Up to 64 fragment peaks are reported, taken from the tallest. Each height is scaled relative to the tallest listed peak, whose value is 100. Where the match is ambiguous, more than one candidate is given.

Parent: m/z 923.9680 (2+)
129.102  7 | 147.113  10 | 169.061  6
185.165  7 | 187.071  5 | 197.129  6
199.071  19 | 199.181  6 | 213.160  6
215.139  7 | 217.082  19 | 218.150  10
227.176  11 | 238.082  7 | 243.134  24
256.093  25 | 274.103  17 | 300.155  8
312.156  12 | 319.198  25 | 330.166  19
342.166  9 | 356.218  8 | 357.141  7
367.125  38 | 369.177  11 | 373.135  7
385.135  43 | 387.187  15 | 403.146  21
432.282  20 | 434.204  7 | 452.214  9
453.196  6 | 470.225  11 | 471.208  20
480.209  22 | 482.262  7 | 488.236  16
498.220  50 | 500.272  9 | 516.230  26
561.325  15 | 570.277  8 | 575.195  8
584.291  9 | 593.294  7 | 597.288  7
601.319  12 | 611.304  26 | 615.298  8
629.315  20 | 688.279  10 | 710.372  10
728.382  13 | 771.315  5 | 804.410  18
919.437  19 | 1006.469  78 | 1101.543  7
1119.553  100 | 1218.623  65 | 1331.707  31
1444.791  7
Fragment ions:
147.113: y1 +K
218.150: y2 +A
319.198: y3 +T
432.282: y4 +L
561.325: y5 +E
804.410: y7 +NE
919.437: y8 +D
1006.469: y9 +S
1119.553: y10 +I
1218.623: y11 +V
1331.707: y12 +L
1444.791: y13 +L
187.071: b2 +EG
274.103: b3 +S
403.146: b4 +E
516.230: b5 +L
629.315: b6 +L
728.382: b7 +V
129.102: y1-18
1101.543: y10-18
169.061: b2-18
256.093: b3-18
385.135: b4-18
498.220: b5-18
611.304: b6-18
710.372: b7-18
488.236: a5
601.319: a6
185.165: int(LV-28)
197.129: int(LT-18)
199.071: int(SE-18)
199.181: int(LL-28)
213.160: int(LV)
215.139: int(LT)
217.082: int(SE)
227.176: int(LL)
243.134: int(EL)
312.156: int(SEL-18)
330.166: int(SEL)
356.218: int(ELL)
373.135: int(NEE)
387.187: int(GSEL)
Sequence: EGSELLVISDNEELTAK
Probability: 99%
Competing matches: none found
PTMs: none
Formula: C78H131N19O32
Monoisotopic mass: 1845.9208 Da
Precursor error: +0.4 ppm
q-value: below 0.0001
Protein match: inorganic diphosphatase (ppaC, B6ES08)
Protein's organism: Aliivibrio salmonicida
Order not shown by the fragments: E1-G2, N11-E12

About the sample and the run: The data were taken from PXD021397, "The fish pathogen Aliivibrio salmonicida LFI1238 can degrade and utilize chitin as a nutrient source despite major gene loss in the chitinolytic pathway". The origin of the sample is Aliivibrio salmonicida LFI1238. Cultures in minimal medium with 1% beta-chitin harvested at mid-exponential phase; supernatant, pellet and chitin-bound fractions; BugBuster lysis, TCA precipitation, short SDS-gel cleanup, in-gel trypsin digestion, C18 ZipTip; label-free LC-MS/MS on Q Exactive. The digesting enzyme was trypsin. Fragment spectra were generated by HCD and measured on Q Exactive.